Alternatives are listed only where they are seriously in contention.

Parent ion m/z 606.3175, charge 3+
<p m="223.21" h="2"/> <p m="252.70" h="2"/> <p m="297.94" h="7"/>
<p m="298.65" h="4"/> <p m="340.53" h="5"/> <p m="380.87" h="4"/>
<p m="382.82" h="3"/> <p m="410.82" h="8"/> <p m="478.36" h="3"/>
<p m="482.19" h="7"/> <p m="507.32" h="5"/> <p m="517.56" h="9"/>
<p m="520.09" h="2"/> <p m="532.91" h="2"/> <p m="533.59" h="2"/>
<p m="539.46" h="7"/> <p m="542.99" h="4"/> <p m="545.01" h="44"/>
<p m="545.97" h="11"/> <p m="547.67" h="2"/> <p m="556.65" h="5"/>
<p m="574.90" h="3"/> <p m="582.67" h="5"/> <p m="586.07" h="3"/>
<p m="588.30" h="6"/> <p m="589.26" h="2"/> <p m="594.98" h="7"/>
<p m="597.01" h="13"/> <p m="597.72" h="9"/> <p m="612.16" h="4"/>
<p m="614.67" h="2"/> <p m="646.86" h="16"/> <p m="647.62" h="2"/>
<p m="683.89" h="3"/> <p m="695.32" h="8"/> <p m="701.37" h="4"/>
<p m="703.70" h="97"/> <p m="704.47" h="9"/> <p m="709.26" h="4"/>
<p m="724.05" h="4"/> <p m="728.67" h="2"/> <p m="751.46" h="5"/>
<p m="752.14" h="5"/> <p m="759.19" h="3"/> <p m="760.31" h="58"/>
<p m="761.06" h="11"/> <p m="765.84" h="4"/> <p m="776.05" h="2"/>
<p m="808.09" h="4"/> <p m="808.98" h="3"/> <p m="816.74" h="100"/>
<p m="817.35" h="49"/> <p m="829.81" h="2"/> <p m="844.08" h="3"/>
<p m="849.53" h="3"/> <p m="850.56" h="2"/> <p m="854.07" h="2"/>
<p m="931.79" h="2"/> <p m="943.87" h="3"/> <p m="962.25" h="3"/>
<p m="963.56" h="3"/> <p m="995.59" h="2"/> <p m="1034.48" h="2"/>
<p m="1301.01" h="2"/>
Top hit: AILINSGNANAC[Carbamidomethyl]TGKQGK
Assignment confidence: 0.99
Mods: carbamidomethylation on C12 | Molecular formula: C74H129N25O26S | Precursor mass error: +2.5 ppm | Explained intensity: 56% | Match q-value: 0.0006 | Observed mass: 1815.931 Da | Order not shown by the fragments: A1-I2, G7-N8, N10-A11, C12-K18
Annotation: y9++ (482.19); y10 (1034.48); y10++ (517.56); y13++ (646.86); y14++ (703.70); y15++ (760.31); y16++ (816.74); y16+++ (545.01); b3 (297.94); b6 (612.16); b11++ (520.09)

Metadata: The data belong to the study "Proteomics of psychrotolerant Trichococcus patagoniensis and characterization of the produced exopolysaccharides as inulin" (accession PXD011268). This sample is of Trichococcus patagoniensis origin. Cells lysed by French press; 40 µg protein run briefly on SDS gel, Coomassie stained, reduced and carbamidomethylated, cut into 4 slices, in-gel trypsin digestion; nanoLC–LTQ-Orbitrap XL MS/MS. Sample conditions: strain: DSM 18806T; material: cells; treatment: growth at 30 °C; extract: French press lysate, in-gel tryptic digest; fraction: gel slice d. The protease used was trypsin. Which fragmentation method? CID. Fragment masses are of low resolution, good to about 0.5 m/z.